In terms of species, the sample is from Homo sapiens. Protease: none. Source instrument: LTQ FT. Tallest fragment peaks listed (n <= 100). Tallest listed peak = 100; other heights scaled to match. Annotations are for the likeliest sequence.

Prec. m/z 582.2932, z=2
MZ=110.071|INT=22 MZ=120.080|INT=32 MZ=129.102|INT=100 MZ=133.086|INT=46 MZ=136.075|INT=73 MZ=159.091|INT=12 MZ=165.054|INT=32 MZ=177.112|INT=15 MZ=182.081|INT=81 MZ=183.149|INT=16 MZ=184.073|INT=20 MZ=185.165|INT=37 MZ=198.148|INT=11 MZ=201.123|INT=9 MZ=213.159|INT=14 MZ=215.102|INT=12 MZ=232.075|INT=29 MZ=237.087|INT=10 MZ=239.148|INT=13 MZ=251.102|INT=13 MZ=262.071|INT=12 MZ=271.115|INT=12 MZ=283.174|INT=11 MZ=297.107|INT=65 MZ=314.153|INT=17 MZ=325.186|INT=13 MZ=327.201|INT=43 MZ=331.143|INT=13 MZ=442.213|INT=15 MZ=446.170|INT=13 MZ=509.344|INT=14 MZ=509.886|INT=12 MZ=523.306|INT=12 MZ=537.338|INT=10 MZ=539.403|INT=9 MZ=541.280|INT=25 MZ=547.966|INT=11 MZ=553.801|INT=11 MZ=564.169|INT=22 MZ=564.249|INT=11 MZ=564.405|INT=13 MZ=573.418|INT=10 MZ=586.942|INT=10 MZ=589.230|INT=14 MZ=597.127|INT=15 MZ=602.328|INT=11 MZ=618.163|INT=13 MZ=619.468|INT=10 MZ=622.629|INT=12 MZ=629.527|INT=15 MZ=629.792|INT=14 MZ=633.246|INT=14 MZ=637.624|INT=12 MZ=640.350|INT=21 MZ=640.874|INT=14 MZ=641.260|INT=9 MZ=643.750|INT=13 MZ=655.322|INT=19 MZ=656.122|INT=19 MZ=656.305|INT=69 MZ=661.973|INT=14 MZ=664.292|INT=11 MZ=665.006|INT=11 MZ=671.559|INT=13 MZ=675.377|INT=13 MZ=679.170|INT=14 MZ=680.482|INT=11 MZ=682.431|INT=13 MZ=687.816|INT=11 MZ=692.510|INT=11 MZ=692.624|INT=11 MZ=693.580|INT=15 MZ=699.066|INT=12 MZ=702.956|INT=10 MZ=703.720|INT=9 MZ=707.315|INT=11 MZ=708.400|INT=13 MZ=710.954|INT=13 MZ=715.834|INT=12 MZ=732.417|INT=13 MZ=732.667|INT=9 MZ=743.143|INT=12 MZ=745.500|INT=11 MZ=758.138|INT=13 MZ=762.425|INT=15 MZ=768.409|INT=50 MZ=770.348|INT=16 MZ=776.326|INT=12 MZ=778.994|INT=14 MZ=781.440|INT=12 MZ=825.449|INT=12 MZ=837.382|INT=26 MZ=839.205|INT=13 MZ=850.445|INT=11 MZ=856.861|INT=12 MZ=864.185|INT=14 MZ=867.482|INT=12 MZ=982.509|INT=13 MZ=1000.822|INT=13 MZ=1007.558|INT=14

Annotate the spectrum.
- 182.081: y1 +Y
- 297.107: y2 +D
- 837.382: y7
- 213.159: b2 +VL
- 327.201: b3 +N
- 537.338: b5 +PL
- 640.350: b6 +C
- 768.409: b7 +Q
- 867.482: b8 +V
- 982.509: b9 +D
- 850.445: b8-NH3
- 185.165: a2
- 509.344: a5
- 314.153: int. PLC
- 325.186: int. LNP
- 331.143: int. CQV
- 442.213: int. PLCQ
- 446.170: int. CQVD
- 541.280: int. PLCQV
- 656.305: int. PLCQVD
- 136.075: immonium Y

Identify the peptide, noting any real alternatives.
#1 VLNPLCQVDY, 99%

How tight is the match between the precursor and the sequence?
Calculation gives m/z 582.2919, hence an error of +2.2 ppm.

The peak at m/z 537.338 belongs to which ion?
The peak at m/z 537.338 is the ion b5, which here means the first 5 residues (VLNPL), charge 1+.

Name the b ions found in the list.
b2, b3, b5, b6, b7, b8 and b9.